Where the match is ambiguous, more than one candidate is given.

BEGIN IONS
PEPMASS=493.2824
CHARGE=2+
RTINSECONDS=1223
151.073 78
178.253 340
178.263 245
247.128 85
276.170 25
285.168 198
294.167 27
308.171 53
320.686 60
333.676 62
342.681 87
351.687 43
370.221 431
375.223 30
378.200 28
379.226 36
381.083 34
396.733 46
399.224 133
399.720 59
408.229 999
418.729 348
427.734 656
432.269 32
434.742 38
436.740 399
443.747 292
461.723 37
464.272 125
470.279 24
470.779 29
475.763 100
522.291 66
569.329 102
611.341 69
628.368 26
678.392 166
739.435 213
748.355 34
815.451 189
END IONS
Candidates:
1. VAHRFKDL: very high
Chemical formula: C45H72N14O11
Calculated monoisotopic mass: 984.5505 Da
Precursor error: -0.3 ppm
Explained intensity: 68%
Bond coverage: 7 of 7
Taxon: Homo sapiens
Observed mass: 984.550 Da
Residues whose order the peaks leave open: none
Fragment annotation:
247.128 → y2
276.170 → int. FK
294.167 → int. HR
308.171 → b3
370.221 → b6++
375.223 → y3
399.224 → y6-H2O++
399.720 → y6-NH3++
408.229 → y6++
418.729 → b7-H2O++
427.734 → b7++
432.269 → int. RFK
434.742 → y7-H2O++
443.747 → y7++
464.272 → b4
522.291 → y4
569.329 → int. HRFK
611.341 → b5
678.392 → y5
739.435 → b6
815.451 → y6

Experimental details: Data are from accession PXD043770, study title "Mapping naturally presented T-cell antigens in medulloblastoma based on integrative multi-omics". Organism(s): Homo sapiens. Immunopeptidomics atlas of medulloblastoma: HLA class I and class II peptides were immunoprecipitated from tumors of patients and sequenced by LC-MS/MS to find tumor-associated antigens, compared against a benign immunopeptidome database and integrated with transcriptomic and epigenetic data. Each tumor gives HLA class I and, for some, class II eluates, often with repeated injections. Sample details: material: brain tumor tissue; clinical group: medulloblastoma; extract: HLA class I immunoprecipitation (W6/32). Protease digestion: not performed. For these measurements the instrument was Orbitrap Fusion Lumos and fragmentation was done by CID.